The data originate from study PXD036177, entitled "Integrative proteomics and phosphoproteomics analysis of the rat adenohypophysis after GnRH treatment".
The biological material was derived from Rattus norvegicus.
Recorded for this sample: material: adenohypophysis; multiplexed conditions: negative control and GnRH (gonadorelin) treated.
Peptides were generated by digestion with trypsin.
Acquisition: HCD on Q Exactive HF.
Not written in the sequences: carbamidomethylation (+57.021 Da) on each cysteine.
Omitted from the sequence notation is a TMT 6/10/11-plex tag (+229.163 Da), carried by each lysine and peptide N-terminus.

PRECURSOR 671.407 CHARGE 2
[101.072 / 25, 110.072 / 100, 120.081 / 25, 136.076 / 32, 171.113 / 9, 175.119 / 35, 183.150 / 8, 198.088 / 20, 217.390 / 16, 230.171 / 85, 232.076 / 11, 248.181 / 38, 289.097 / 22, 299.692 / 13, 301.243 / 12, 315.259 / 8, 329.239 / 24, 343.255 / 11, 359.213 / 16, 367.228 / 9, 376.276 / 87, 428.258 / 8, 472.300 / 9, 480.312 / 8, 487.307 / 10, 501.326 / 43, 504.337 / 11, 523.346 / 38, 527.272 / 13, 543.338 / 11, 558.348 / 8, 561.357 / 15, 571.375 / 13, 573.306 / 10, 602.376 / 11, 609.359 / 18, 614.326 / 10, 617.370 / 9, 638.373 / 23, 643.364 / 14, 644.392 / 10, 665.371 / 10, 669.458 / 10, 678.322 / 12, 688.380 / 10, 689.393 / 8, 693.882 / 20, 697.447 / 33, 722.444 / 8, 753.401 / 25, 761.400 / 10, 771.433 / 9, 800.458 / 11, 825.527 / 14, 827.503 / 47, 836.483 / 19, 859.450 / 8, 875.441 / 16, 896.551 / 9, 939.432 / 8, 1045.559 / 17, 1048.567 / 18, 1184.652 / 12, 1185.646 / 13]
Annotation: 110.072 (H immonium) | 230.171 (tag ion) | 359.213 (b1+) | 376.276 (y1+) | 472.300 (b2+) | 487.307 (y2-H2O+) | 543.338 (b3+) | 836.483 (b5+)
Leading candidate: ELARHEK isolated at M+1 [very weak, 30%]; alternatively EIVQGVLAQR [very weak, 30%]
Different peptides fit this precursor.
Probably co-isolated: HLEINPDHPIVETLR, 3+, precursor 671.38. Ions: 175.119 (y1+) | 480.312 (b2+) | 609.359 (b3+) | 722.444 (b4+) | 827.503 (y7+) | 1048.567 (b7+)